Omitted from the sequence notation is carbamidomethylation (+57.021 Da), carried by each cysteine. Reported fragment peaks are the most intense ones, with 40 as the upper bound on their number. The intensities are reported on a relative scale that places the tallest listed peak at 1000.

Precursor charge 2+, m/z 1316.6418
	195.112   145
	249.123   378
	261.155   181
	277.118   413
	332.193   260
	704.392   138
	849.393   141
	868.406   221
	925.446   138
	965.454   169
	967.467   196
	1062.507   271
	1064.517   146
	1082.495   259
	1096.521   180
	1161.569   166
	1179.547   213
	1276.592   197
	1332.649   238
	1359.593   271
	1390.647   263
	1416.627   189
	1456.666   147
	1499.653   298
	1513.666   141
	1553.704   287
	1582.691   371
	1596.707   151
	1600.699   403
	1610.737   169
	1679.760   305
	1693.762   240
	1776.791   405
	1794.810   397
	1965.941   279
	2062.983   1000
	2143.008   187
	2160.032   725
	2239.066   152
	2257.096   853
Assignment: EFVPPPPIEYMHVDNYGTTIANK, probability 90%
Calculated monoisotopic mass: 2631.2679 Da; Backbone bonds with an ion: 10 of 22; Measured neutral mass: 2631.269 Da
Peak annotations: y18 2062.98 | y20 2257.10 | y19 2160.03 | b2 277.12 | a2 249.12 | y17 1965.94 | y3 332.19 | y12 1332.65 | y19-NH3 2143.01 | y2 261.16 | y10 1096.52 | y20-H2O 2239.07 | internal PP 195.11 | y7 704.39

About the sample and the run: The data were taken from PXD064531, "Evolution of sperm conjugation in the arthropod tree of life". The sample: organism: Cuerna striata; material: spermatostyles (pooled from several males); extract: SDS-PAGE gel slice, in-gel tryptic digest; fraction: gel slice 4. The proteins underwent trypsin digestion. Note that the instrument was Orbitrap Fusion Lumos.